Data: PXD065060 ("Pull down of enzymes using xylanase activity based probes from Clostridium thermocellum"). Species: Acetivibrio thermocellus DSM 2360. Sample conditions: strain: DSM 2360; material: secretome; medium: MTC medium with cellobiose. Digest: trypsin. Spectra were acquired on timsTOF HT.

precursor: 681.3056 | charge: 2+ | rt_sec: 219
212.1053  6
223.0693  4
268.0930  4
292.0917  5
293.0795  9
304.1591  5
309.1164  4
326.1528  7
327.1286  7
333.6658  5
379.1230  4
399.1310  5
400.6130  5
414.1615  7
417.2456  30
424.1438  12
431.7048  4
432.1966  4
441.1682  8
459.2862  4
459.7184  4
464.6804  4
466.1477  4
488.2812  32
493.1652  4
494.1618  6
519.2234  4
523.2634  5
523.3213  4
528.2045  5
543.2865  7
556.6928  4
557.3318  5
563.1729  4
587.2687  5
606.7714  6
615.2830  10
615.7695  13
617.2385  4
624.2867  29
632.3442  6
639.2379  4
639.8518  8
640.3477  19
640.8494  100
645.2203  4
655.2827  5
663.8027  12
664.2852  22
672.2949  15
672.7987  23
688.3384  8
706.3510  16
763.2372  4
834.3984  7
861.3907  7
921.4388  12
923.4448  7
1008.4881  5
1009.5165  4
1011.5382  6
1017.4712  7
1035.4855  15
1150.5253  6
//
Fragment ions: 304.1591 y2, 417.2456 y3, 488.2812 y4, 706.3510 y5, 834.3984 y6, 921.4388 y7, 1035.4855 y8, 1150.5253 y9, 624.2867 y10++, 212.1053 b2, 327.1286 b3, 441.1682 b4, 528.2045 b5, 688.3384 y5-H2O, 1017.4712 y8-H2O, 615.2830 y10-H2O++, 615.7695 y10-NH3++, 309.1164 b3-H2O, 424.1438 b4-NH3, 639.2379 b6-NH3, 672.2949 precursor-H2O++, 672.7987 precursor-NH3++, 414.1615 int. PDNS
Top hit: NPDNSQW(diox)ALER, probability 90%
Error: -3.0 ppm
Backbone bonds with an ion: 9 of 10
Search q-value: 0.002
Taxon: Acetivibrio thermocellus
Residues whose order the peaks leave open: E10-R11